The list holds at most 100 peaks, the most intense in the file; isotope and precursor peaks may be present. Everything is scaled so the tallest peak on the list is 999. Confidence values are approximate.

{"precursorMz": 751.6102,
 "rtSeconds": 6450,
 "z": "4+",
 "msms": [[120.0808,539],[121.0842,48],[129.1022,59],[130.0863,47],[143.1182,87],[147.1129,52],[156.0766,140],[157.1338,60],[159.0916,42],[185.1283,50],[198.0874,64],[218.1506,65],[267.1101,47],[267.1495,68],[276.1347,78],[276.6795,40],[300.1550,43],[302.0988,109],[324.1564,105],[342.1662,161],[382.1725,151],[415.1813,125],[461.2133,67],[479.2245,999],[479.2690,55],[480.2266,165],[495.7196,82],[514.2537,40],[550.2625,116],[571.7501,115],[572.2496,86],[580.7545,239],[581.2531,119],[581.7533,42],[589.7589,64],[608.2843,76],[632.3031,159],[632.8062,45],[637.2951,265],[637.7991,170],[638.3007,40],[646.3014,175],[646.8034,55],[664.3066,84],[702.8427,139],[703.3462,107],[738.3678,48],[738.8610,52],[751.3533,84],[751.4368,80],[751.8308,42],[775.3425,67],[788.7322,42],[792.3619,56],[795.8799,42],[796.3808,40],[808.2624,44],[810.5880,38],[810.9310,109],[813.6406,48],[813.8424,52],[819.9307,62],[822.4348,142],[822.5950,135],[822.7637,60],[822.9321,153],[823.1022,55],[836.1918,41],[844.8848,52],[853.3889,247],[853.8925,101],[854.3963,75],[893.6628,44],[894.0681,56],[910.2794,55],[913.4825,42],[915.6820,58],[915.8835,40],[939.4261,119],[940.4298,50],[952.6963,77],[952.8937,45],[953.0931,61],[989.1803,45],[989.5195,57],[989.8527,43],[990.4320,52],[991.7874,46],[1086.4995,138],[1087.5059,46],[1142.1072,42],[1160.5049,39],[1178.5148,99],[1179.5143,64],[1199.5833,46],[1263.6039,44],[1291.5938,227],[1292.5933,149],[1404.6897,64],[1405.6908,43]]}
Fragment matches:
- 156.0766: y1 +H
- 382.1725: y3 +PE
- 479.2245: y4 +P
- 550.2625: y5 +A
- 664.3066: y6 +N
- 792.3619: y7 +Q
- 939.4261: y8 +F
- 1086.4995: y9 +F
- 1199.5833: y10 +I
- 990.4320: b9
- 495.7196: b9++
- 1178.5148: b11 +ST
- 589.7589: b11++
- 1291.5938: b12 +I
- 646.3014: b12++
- 1404.6897: b13 +I
- 702.8427: b13++
- 738.3678: b14++ +A
- 795.8799: b15++ +D
- 853.3889: b16++ +D
- 267.1101: y2-H2O
- 461.2133: y4-H2O
- 775.3425: y7-NH3
- 1160.5049: b11-H2O
- 580.7545: b11-H2O++
- 637.2951: b12-H2O++
- 844.8848: b16-NH3++
- 1263.6039: a12
- 157.1338: internal IA-CO
- 185.1283: internal IA
- 276.1347: internal FQ
- 300.1550: internal IAD
- 302.0988: internal ADD
- 324.1564: internal PPE
- 415.1813: internal IADD
- 120.0808: imm(F)
- 121.0842: imm(F) iso1
- 480.2266: y4 iso1
- 581.2531: b11-H2O++ iso1
- 581.7533: b11-H2O++ iso2
- 637.7991: b12-H2O++ iso1
- 638.3007: b12-H2O++ iso2
- 646.8034: b12++ iso1
- 703.3462: b13++ iso1
- 796.3808: b15++ iso1
- 853.8925: b16++ iso1
- 854.3963: b16++ iso2
- 940.4298: y8 iso1
- 1087.5059: y9 iso1
- 1179.5143: b11 iso1
- 1292.5933: b12 iso1
- 1405.6908: b13 iso1
ID: M[+15.9949]DDGQVRTASTIIADDVIFFQNAPPEH
Assignment confidence: very strong
Theoretical neutral mass: 3002.4080 Da; Backbone bonds with an ion: 16 of 26; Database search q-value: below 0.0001; From protein: Single-stranded DNA-binding protein, mitochondrial (LOC113508427, A0A7E5X262); Protein positions: 120-146; Species: Trichoplusia ni; Observed mass: 3002.412 Da; Residues whose order the peaks leave open: M1-A9, S10-T11, P25-E26

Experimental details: The sample was obtained from Trichoplusia ni. Conditions of this sample: strain: High Five cells; material: purified recombinant human UBR4/KCMF1/CALM1 complex with copurified insect proteins; extract: HisTrap affinity and size-exclusion purification. Proteins were cut into peptides with trypsin. MS instrument: Orbitrap Exploris 480 | fragmentation: HCD.